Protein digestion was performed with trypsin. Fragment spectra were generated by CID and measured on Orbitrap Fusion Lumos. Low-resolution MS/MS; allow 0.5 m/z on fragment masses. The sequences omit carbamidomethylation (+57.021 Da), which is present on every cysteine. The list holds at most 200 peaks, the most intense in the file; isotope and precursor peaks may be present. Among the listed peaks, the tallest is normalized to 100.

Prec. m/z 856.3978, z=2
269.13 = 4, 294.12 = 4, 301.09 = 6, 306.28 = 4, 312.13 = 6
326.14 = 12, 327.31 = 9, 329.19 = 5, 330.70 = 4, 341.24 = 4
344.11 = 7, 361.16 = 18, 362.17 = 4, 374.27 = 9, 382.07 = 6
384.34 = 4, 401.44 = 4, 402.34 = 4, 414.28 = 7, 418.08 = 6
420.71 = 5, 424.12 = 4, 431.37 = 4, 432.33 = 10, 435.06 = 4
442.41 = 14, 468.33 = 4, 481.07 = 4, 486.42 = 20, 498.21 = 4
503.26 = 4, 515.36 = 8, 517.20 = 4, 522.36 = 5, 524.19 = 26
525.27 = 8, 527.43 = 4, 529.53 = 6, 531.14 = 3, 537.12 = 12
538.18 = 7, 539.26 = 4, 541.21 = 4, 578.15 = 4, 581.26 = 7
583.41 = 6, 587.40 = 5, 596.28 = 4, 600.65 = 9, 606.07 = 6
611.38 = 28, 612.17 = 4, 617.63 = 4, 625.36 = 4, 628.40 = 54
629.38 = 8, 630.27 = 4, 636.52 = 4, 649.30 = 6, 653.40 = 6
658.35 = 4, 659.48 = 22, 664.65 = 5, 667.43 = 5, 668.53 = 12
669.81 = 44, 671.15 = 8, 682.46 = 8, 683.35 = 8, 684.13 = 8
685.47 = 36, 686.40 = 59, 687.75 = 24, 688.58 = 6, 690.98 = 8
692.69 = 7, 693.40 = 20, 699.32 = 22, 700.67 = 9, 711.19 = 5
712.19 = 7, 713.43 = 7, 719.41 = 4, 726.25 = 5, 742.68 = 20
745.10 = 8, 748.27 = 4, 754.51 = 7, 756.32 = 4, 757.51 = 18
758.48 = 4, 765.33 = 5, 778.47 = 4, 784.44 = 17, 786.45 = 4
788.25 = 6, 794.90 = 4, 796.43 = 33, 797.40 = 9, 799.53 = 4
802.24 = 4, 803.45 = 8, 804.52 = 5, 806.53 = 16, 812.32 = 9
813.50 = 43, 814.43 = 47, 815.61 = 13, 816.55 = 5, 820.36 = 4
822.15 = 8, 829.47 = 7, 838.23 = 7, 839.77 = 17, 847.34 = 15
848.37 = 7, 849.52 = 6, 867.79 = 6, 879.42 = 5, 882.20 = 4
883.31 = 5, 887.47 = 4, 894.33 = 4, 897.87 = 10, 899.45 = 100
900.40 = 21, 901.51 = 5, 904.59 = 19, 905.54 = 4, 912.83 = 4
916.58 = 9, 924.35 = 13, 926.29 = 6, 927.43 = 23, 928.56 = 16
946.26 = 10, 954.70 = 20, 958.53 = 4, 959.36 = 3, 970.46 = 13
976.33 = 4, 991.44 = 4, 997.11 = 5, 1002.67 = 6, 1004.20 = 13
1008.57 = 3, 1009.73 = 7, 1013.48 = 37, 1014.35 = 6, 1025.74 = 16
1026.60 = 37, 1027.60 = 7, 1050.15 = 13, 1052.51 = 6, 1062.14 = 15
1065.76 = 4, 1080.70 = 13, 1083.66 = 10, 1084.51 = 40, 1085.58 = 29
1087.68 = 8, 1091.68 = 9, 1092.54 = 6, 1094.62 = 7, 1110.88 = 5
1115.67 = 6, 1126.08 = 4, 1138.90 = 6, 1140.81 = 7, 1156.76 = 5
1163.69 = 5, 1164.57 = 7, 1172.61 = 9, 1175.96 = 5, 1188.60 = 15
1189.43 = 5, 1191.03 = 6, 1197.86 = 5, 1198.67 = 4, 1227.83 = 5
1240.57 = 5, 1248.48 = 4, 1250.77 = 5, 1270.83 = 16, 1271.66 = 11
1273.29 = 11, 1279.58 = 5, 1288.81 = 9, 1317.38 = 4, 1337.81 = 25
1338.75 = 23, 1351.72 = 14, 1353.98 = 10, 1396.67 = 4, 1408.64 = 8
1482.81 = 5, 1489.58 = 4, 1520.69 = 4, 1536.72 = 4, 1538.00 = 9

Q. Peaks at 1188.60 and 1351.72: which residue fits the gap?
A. The two peaks differ by 163.12; this matches tyrosine (Y), residue mass 163.06.

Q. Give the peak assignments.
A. 361.16 -> y2; 524.19 -> y3; 802.24 -> y5; 899.45 -> y6; 1013.48 -> y7; 1084.51 -> y8; 1270.83 -> y9; 442.41 -> b4; 628.40 -> b5; 699.32 -> b6; 813.50 -> b7; 1188.60 -> b10; 1351.72 -> b11; 784.44 -> y5-H2O; 611.38 -> b5-NH3; 796.43 -> b7-NH3; 1008.57 -> b9-NH3; 1520.69 -> b12-NH3; 414.28 -> a4; 847.34 -> p-H2O^2; 362.17 -> y2 iso1; 525.27 -> y3 iso1; 629.38 -> b5 iso1; 797.40 -> b7-NH3 iso1; 900.40 -> y6 iso1; 1014.35 -> y7 iso1; 1085.58 -> y8 iso1; 1189.43 -> b10 iso1; 1271.66 -> y9 iso1

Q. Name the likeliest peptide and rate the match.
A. DIVNWANPDYYWR (confidence 0.99)

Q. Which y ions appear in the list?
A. y2, y3, y5, y6, y7, y8 and y9.

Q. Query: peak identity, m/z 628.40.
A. Identity of m/z 628.40: b5 - the first 5 residues (DIVNW), charge 1+.